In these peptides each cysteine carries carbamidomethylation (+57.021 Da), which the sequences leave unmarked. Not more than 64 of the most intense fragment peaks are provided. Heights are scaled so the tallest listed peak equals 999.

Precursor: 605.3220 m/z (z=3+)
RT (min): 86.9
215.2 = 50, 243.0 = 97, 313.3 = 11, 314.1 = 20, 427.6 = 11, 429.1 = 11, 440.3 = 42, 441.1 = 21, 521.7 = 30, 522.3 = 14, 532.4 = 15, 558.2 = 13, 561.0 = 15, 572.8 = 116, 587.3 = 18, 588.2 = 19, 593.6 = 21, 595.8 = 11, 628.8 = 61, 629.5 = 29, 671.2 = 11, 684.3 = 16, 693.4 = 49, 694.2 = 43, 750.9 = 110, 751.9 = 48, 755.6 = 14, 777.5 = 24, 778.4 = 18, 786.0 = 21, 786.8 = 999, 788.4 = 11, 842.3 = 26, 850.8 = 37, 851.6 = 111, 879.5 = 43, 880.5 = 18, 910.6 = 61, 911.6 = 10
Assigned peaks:
ion	m/z
b2	243.0
b3	314.1
y7²⁺	440.3
y8²⁺	521.7
y9²⁺	572.8
y10²⁺	628.8
y11²⁺	693.4
y12²⁺	750.9
y13-H2O²⁺	777.5
y13²⁺	786.8
y14²⁺	850.8
y7	879.5
y7 M+1	880.5
Sequence: IEADELTYPLHIMIR
Confidence: very strong, 99%
Next best: none close
Molecular formula: C82H132N20O24S | Share of listed intensity explained: 72% | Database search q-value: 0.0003 | Stretches of unproven order: P9-R15

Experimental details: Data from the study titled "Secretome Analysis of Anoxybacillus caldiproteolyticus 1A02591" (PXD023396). The sample derives from Thermaerobacillus caldiproteolyticus. Sample details: strain: 1A02591; material: culture supernatant (secretome); medium: casein medium (0.3% casein, 0.2% yeast extract, artificial seawater, pH 7.5); time: 12 h growth at 55°C; extract: TCA/acetone precipitated proteins, trypsin digest; genome: JAEILW000000000. Protease for the digest: trypsin. Precursors were fragmented using CID; instrument: LTQ Orbitrap Elite. Fragment masses are of low resolution, good to about 0.5 m/z.